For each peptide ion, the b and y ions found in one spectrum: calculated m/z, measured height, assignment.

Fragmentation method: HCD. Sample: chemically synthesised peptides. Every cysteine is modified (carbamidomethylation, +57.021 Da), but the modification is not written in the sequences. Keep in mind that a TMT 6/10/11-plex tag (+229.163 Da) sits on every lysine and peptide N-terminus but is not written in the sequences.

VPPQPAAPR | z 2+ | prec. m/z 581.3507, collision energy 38
175.119 / 4.0 = y1
256.153 / 1.0 = y5 2+
272.172 / 7.0 = y2
329.239 / 81.0 = b1
343.209 / 2.0 = y3
368.709 / 7.0 = y7 2+
417.235 / 38.0 = y8 2+
426.291 / 2.0 = b2
511.299 / 16.0 = y5
639.357 / 3.0 = y6
651.403 / 10.0 = b4
736.410 / 11.0 = y7
819.493 / 2.0 = b6
833.463 / 100.0 = y8
890.530 / 3.0 = b7

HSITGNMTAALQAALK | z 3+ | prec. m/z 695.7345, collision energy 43
227.634 / 2.0 = b2 2+
284.176 / 3.0 = b3 2+
334.700 / 14.0 = b4 2+
363.211 / 17.0 = b5 2+
367.229 / 23.0 = b1
376.276 / 92.0 = y1
420.232 / 100.0 = b6 2+
454.261 / 26.0 = b2
485.753 / 32.0 = b7 2+
489.360 / 48.0 = y2
536.276 / 13.0 = b8 2+
560.397 / 43.0 = y3
567.345 / 31.0 = b3
571.795 / 8.0 = b9 2+
607.313 / 3.0 = b10 2+
631.434 / 35.0 = y4
668.393 / 14.0 = b4
725.414 / 13.0 = b5
759.493 / 12.0 = y5
839.457 / 30.0 = b6
872.577 / 4.0 = y6
970.498 / 6.0 = b7
1014.651 / 1.0 = y8
1071.545 / 2.0 = b8
1142.583 / 2.0 = b9
1213.620 / 3.0 = b10

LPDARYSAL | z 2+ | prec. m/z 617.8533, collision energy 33
132.102 / 3.0 = y1
203.139 / 4.0 = y2
290.171 / 1.0 = y3
343.254 / 58.0 = b1
391.740 / 10.0 = b5 2+
446.730 / 1.0 = y8 2+
473.271 / 2.0 = b6 2+
516.787 / 4.0 = b7 2+
552.306 / 5.0 = b8 2+
555.334 / 92.0 = b3
626.371 / 4.0 = b4
680.373 / 100.0 = y6
795.400 / 1.0 = y7
892.452 / 40.0 = y8

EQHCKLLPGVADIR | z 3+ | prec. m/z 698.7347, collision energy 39
175.119 / 25.0 = y1
288.203 / 100.0 = y2
359.213 / 10.0 = b1
474.267 / 1.0 = y4
487.271 / 7.0 = b2
571.313 / 18.0 = b5 2+
624.330 / 6.0 = b3
627.855 / 23.0 = b6 2+
630.357 / 3.0 = y6
684.397 / 19.0 = b7 2+
727.410 / 15.0 = y7
735.937 / 2.0 = y11 2+
761.434 / 4.0 = b9 2+
784.361 / 2.0 = b4
804.466 / 2.0 = y12 2+
810.968 / 1.0 = b10 2+
840.494 / 3.0 = y8
868.496 / 2.0 = y13 2+
904.000 / 8.0 = b12 2+
953.578 / 2.0 = y9
960.542 / 1.0 = b13 2+
1254.703 / 1.0 = b6

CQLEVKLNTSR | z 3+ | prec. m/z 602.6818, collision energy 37
175.119 / 92.0 = y1
262.151 / 11.0 = y2
363.199 / 11.0 = y3
390.201 / 39.0 = b1
474.295 / 11.0 = y6 2+
477.242 / 15.0 = y4
518.259 / 51.0 = b2
523.830 / 73.0 = y7 2+
588.351 / 63.0 = y8 2+
590.326 / 20.0 = y5
608.860 / 100.0 = b6 2+
631.344 / 32.0 = b3
644.893 / 24.0 = y9 2+
665.402 / 44.0 = b7 2+
708.922 / 43.0 = y10 2+
722.423 / 58.0 = b8 2+
760.386 / 62.0 = b4
772.947 / 18.0 = b9 2+
816.463 / 77.0 = b10 2+
859.455 / 18.0 = b5
947.584 / 11.0 = y6
1175.695 / 11.0 = y8
1288.779 / 9.0 = y9

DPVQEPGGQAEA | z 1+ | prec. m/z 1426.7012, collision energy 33
345.197 / 84.0 = b1
442.250 / 14.0 = b2
541.318 / 39.0 = b3
629.289 / 56.0 = y7
669.377 / 65.0 = b4
758.332 / 3.0 = y8
798.419 / 100.0 = b5
886.390 / 2.0 = y9
895.472 / 6.0 = b6
952.494 / 6.0 = b7
1009.515 / 8.0 = b8
1082.511 / 6.0 = y11
1137.574 / 12.0 = b9
1208.611 / 6.0 = b10
1337.653 / 5.0 = b11

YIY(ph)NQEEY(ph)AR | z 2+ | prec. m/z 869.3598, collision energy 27
175.119 / 100.0 = y1
246.156 / 39.0 = y2
393.234 / 86.0 = b1
489.186 / 60.0 = y3
506.318 / 80.0 = b2
618.228 / 51.0 = y4
747.271 / 25.0 = y5
749.347 / 36.0 = b3
863.390 / 37.0 = b4
989.372 / 29.0 = y7
991.449 / 40.0 = b5
1120.491 / 67.0 = b6
1232.402 / 42.0 = y8
1249.534 / 34.0 = b7
1345.486 / 54.0 = y9
1492.564 / 19.0 = b8
1563.601 / 38.0 = b9

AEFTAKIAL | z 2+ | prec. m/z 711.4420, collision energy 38
301.207 / 35.0 = b1
430.250 / 54.0 = b2
553.834 / 100.0 = b6 2+
577.318 / 22.0 = b3
610.376 / 63.0 = b7 2+
645.895 / 44.0 = b8 2+
673.481 / 14.0 = y4
678.366 / 22.0 = b4
744.518 / 14.0 = y5
749.403 / 18.0 = b5
845.566 / 15.0 = y6
992.634 / 14.0 = y7
1121.677 / 11.0 = y8

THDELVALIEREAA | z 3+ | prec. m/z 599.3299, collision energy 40
234.642 / 13.0 = b2 2+
292.156 / 52.0 = b3 2+
331.218 / 4.0 = b1
356.677 / 100.0 = b4 2+
413.219 / 42.0 = b5 2+
446.236 / 10.0 = y4
462.753 / 4.0 = b6 2+
468.277 / 8.0 = b2
575.278 / 12.0 = y5
583.304 / 20.0 = b3
688.362 / 23.0 = y6
712.346 / 29.0 = b4
801.446 / 25.0 = y7
825.430 / 14.0 = b5
872.484 / 34.0 = y8
924.499 / 3.0 = b6
971.552 / 12.0 = y9
995.536 / 3.0 = b7
1084.636 / 4.0 = y10

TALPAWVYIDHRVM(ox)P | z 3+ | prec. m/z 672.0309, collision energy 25
116.071 / 7.1 = y1
263.106 / 12.9 = y2
328.171 / 25.7 = y5 2+
442.226 / 20.0 = y7 2+
515.339 / 30.0 = b3
518.276 / 15.7 = y4
523.758 / 50.0 = y8 2+
573.292 / 32.8 = y9 2+
655.334 / 45.7 = y5
683.429 / 100.0 = b5
748.909 / 10.0 = b11 2+
770.361 / 48.6 = y6
826.959 / 18.6 = b12 2+
869.508 / 70.0 = b6
876.493 / 30.0 = b13 2+
883.445 / 48.6 = y7
950.011 / 10.0 = b14 2+
968.577 / 47.1 = b7
1046.509 / 72.8 = y8
1145.577 / 12.9 = y9

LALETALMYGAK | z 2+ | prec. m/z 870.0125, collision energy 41
343.254 / 100.0 = b1
376.276 / 69.0 = y1
414.291 / 93.0 = b2
447.313 / 20.0 = y2
504.334 / 43.0 = y3
527.375 / 40.0 = b3
656.418 / 48.0 = b4
667.398 / 35.0 = y4
757.466 / 44.0 = b5
798.438 / 19.0 = y5
828.503 / 41.0 = b6
911.522 / 9.0 = y6
941.587 / 23.0 = b7
982.559 / 5.0 = y7
1072.627 / 7.0 = b8
1083.607 / 4.0 = y8
1212.650 / 2.0 = y9

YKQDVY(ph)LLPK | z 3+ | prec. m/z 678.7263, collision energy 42
237.168 / 4.0 = y2 2+
375.749 / 5.0 = b2 2+
376.276 / 100.0 = y1
393.234 / 7.0 = b1
439.779 / 5.0 = b3 2+
473.328 / 100.0 = y2
497.292 / 94.0 = b4 2+
546.826 / 22.0 = b5 2+
586.413 / 11.0 = y3
668.341 / 26.0 = b6 2+
699.497 / 4.0 = y4
724.883 / 8.0 = b7 2+
750.491 / 2.0 = b2
781.425 / 2.0 = b8 2+
821.473 / 1.0 = y9 2+
942.526 / 3.0 = y5
993.577 / 5.0 = b4
1041.595 / 2.0 = y6
1092.645 / 2.0 = b5
1335.675 / 1.0 = b6
1448.759 / 1.0 = b7